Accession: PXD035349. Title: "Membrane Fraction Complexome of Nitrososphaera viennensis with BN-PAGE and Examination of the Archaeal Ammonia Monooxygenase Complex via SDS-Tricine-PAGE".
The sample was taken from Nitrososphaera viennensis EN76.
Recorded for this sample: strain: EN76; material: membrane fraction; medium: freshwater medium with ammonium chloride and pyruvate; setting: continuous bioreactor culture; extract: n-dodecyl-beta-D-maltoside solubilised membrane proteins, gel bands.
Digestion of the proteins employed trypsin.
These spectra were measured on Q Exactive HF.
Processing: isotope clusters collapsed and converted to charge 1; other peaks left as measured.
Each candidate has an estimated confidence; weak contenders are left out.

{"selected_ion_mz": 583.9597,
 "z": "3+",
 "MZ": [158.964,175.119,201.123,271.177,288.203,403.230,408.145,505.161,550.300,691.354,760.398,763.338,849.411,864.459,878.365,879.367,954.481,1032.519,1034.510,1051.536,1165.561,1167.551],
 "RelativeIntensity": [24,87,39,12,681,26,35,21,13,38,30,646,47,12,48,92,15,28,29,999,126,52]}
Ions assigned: y1 at 175.119, a2 at 201.123, y2-NH3 at 271.177, y2 at 288.203, y7 at 864.459
Matches:
1. DLDEVDKAFDINSLR, probability 60%
Neutral mass: 1748.857 Da